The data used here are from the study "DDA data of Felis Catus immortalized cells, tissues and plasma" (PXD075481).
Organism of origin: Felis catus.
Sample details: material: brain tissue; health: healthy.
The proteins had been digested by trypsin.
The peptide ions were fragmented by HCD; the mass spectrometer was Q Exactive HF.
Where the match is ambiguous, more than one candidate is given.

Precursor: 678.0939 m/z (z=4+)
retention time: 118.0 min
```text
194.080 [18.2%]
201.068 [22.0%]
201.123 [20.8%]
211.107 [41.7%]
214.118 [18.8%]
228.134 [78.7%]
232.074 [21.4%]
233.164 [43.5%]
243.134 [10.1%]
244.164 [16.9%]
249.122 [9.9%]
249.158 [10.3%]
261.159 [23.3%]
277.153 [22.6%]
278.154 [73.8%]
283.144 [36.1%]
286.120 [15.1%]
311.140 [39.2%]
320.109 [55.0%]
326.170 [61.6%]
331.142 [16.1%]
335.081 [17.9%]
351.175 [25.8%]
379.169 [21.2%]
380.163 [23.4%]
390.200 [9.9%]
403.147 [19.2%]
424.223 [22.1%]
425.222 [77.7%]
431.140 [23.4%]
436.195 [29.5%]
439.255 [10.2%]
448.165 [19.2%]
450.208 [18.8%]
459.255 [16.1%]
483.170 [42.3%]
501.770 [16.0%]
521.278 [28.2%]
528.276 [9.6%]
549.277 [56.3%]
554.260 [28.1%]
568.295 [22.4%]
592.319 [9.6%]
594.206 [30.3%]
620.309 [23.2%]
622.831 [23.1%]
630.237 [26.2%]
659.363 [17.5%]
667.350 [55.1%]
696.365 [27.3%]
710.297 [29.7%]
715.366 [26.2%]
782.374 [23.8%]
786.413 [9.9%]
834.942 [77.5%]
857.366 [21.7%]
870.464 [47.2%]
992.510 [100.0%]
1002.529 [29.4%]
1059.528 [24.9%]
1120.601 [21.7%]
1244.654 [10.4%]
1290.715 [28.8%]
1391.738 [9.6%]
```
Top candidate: VQCCLYFIAPSGHGLKPLDIEFMK (99%)
Monoisotopic mass: 2708.3529 Da; Intensity explained: 62%; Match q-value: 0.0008; Neutral mass: 2708.346 Da; Residues whose order the peaks leave open: V1-Q2, C4-Y6, S11-H13, G14-L15, P17-L18, M23-K24
Labelled peaks: {"278.15": "y2", "425.22": "y3", "554.26": "y4", "667.35": "y5", "782.37": "y6", "992.51": "y8", "1120.60": "y9", "1290.72": "y11", "786.41": "y14(2+)", "834.94": "y15(2+)", "870.46": "y16(2+)", "228.13": "b2", "331.14": "b3", "710.30": "b6", "857.37": "b7", "211.11": "b2-NH3", "320.11": "CCL internal", "326.17": "PLD internal", "335.08": "QCC internal", "379.17": "PSGH internal", "380.16": "CLY internal", "390.20": "IEF internal", "424.22": "LYF internal", "436.20": "PSGHG internal", "439.26": "PLDI internal", "448.17": "QCCL internal", "483.17": "CCLY internal", "549.28": "PSGHGL internal", "568.30": "PLDIE internal", "715.37": "PLDIEF internal"}